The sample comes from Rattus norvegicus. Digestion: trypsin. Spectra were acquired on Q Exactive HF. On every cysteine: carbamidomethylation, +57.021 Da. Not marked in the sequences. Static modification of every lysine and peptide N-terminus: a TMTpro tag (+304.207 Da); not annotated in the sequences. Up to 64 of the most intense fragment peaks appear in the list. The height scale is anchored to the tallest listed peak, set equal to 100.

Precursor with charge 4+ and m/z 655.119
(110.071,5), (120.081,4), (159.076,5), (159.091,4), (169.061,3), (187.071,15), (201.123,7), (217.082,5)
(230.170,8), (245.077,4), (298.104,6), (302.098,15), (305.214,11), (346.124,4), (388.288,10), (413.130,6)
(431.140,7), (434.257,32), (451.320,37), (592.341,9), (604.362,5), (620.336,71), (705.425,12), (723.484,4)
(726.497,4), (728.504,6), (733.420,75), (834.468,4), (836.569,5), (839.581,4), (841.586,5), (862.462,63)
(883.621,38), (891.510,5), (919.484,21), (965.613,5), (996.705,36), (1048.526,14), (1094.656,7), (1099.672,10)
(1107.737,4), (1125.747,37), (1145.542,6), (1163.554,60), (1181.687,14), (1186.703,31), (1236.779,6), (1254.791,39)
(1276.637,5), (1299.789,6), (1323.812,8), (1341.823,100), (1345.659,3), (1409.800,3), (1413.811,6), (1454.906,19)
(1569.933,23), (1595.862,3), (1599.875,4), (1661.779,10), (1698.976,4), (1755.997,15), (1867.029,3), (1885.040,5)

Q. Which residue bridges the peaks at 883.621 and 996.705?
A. The peaks are 113.084 apart, matching leucine or isoleucine (L/I) with residue mass 113.084.

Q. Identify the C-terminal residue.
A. Lysine, written K.

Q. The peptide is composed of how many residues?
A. Residue count: 14.

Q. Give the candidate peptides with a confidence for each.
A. EWLEGEDLSEELKK
Conf.: 99%

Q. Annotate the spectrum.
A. [(159.076, "int(EG-28)"), (159.091, "Imm-W"), (169.061, "int(EG-18)"), (187.071, "int(EG)"), (201.123, "int(LS)"), (217.082, "int(SE)"), (245.077, "int(ED)"), (302.098, "int(GED)"), (305.214, "tag ion"), (346.124, "int(SEE)"), (431.140, "int(EGED)"), (434.257, "b1"), (451.320, "y1"), (592.341, "a2"), (620.336, "b2"), (705.425, "a3"), (733.420, "b3"), (834.468, "a4"), (862.462, "b4"), (883.621, "y2"), (919.484, "b5"), (996.705, "y3"), (1048.526, "b6"), (1107.737, "y4-18"), (1125.747, "y4"), (1145.542, "b7-18"), (1163.554, "b7"), (1236.779, "y5-18"), (1254.791, "y5"), (1276.637, "b8"), (1323.812, "y6-18"), (1341.823, "y6"), (1345.659, "b9-18"), (1454.906, "y7"), (1569.933, "y8"), (1698.976, "y9"), (1755.997, "y10"), (1867.029, "y11-18"), (1885.040, "y11")]

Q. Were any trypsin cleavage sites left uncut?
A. Number missed: 1, directly after K13.

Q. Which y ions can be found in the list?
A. y1, y2, y3, y4, y5, y6, y7, y8, y9, y10 and y11.